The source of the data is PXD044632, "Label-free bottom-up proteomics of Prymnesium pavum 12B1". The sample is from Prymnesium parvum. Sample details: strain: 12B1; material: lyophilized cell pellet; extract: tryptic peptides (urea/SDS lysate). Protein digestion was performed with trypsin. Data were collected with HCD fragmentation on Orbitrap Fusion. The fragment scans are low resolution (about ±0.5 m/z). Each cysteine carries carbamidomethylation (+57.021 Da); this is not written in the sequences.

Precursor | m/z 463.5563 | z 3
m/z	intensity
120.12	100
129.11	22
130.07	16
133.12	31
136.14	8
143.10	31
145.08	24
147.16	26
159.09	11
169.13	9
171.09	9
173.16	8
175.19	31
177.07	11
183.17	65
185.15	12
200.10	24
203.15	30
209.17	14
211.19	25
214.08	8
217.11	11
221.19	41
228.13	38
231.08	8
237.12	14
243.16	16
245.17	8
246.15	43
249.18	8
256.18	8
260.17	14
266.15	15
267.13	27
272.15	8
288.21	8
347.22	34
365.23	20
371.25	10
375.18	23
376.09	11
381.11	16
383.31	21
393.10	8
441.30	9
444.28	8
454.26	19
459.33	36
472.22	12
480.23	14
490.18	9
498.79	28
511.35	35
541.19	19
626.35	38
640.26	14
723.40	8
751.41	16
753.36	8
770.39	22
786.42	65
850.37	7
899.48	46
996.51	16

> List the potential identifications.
{"SGTFPLCDGAHVK": 0.99}

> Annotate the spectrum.
147.16	y1
383.31	y3
454.26	y4
511.35	y5
256.18	y5^2
626.35	y6
786.42	y7
899.48	y8
996.51	y9
498.79	y9^2
145.08	b2
393.10	b4
490.18	b5
129.11	y1-H2O
375.18	b4-H2O
472.22	b5-H2O
459.33	b9-H2O^2
850.37	a8
246.15	b3 or y2
365.23	y3-H2O or a4
120.12	immonium F

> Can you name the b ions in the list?
b2, b4 and b5.

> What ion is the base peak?
It is immonium F at m/z 120.12: the immonium ion of phenylalanine.

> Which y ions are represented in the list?
y1, y3, y4, y5, y6, y7, y8 and y9.